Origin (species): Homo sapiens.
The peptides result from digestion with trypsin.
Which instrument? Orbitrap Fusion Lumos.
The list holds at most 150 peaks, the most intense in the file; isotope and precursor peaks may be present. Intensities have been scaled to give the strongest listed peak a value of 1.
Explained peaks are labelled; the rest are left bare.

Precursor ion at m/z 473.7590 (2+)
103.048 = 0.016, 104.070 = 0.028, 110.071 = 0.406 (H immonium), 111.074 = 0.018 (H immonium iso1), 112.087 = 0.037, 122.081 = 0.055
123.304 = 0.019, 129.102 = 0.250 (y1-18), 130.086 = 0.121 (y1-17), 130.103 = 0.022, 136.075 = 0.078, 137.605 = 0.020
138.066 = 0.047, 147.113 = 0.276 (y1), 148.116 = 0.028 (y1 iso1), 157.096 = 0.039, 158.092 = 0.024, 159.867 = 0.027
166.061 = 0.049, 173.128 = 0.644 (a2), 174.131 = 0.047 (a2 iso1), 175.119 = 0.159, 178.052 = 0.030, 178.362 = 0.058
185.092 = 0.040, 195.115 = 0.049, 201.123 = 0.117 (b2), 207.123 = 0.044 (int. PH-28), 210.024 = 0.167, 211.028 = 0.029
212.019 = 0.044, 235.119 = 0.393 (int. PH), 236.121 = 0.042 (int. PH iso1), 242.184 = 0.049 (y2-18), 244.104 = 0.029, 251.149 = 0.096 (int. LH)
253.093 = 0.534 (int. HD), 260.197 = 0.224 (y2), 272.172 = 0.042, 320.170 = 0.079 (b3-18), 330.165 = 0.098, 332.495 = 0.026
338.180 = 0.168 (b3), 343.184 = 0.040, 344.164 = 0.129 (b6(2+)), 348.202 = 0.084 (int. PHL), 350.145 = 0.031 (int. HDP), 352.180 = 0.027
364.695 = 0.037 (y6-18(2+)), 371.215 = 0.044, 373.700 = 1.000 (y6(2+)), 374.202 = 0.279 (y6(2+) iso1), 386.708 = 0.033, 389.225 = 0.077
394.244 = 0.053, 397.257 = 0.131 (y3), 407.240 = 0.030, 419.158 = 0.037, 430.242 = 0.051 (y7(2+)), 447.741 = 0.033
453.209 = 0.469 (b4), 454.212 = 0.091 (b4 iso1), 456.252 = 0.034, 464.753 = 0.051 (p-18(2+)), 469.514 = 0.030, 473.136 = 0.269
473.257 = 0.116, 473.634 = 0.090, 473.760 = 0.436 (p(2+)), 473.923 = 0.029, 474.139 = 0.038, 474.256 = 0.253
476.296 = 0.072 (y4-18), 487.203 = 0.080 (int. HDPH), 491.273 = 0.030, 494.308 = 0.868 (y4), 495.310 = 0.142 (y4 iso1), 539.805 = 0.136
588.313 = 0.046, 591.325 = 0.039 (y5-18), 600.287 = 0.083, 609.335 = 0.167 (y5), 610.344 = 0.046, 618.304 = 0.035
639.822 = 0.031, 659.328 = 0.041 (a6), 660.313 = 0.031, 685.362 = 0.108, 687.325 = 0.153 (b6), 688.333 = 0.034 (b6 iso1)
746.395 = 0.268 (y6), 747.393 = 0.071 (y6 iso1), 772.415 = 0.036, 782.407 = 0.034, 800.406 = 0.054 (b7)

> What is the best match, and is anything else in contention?
SLHDPHLK, probability 0.99

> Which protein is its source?
Fibrous sheath-interacting protein 2 (FSIP2, Q5CZC0), residues 99 to 106.